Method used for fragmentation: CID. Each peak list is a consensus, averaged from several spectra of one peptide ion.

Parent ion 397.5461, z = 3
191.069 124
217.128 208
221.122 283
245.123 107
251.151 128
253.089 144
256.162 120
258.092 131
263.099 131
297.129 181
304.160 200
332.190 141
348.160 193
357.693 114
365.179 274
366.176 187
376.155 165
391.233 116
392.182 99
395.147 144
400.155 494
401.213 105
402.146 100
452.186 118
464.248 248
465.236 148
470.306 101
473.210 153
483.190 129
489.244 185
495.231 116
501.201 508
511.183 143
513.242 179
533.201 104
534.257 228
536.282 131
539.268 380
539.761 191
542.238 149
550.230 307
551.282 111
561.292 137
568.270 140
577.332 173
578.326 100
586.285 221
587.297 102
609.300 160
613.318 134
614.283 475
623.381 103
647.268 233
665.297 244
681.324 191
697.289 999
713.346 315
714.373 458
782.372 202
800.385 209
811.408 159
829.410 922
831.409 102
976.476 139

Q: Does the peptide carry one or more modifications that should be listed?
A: No.

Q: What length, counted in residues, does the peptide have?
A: 10 residues.

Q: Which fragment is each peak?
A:
m/z 365.179: y3 +SMK
m/z 464.248: y4 +V
m/z 577.332: y5 +L
m/z 714.373: y6 +H
m/z 357.693: y6²⁺
m/z 829.410: y7 +D
m/z 976.476: y8 +F
m/z 539.268: y9²⁺ +T
m/z 614.283: b5
m/z 348.160: y3-NH3
m/z 811.408: y7-H2O
m/z 586.285: a5
m/z 366.176: internal DHL
m/z 400.155: internal FDH
m/z 465.236: internal DHLV
m/z 501.201: internal TFDH
m/z 513.242: internal FDHL
m/z 539.761: y9²⁺ 13C
m/z 578.326: y5 13C
m/z 587.297: a5 13C

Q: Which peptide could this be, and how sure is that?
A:
- ITFDHLVSMK, probability 99%

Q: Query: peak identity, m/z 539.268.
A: m/z 539.268 is identified as y9²⁺, representing the last 9 residues (TFDHLVSMK), charge 2+.

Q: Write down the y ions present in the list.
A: y3, y4, y5, y6, y7, y8 and y9.